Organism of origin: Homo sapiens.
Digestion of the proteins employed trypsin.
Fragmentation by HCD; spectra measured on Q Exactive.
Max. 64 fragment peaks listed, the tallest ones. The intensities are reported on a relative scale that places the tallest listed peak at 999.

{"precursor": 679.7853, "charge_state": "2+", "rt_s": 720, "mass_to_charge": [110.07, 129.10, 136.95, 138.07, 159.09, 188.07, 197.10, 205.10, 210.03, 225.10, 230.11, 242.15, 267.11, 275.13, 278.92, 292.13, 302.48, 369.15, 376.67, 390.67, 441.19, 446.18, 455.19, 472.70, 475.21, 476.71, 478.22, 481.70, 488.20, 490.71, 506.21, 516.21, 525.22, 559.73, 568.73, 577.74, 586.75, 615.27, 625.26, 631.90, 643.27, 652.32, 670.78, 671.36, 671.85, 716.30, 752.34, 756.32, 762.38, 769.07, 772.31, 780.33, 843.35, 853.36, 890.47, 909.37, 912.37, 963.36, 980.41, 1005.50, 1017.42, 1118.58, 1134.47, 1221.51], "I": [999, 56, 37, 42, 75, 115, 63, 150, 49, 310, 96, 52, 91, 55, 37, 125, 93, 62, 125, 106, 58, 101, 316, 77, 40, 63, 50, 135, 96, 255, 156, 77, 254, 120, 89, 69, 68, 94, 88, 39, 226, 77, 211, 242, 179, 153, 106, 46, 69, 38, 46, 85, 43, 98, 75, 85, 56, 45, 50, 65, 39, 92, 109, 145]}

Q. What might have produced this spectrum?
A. HSGSHHHEASSW
Confidence: 0.99
Not ruled out: none close

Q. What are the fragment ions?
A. 110.07 imm H, 159.09 imm W, 197.10 a2, 205.10 y1, 225.10 b2, 267.11 int(HE), 275.13 int(HH), 292.13 y2, 369.15 b4, 390.67 b7++, 446.18 b8-H2O++, 455.19 b8++, 475.21 int(HHEA), 478.22 a5, 481.70 b9-H2O++, 488.20 b5-H2O, 490.71 b9++, 506.21 b5, 525.22 b10-H2O++, 568.73 b11-H2O++, 577.74 b11++, 615.27 a6, 625.26 b6-H2O, 643.27 b6, 670.78 p-H2O++, 716.30 y6, 752.34 a7, 780.33 b7, 853.36 y7, 909.37 b8, 980.41 b9, 1134.47 y10, 1221.51 y11

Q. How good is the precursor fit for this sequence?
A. The calculated m/z is 679.7847, so the error is +0.9 ppm.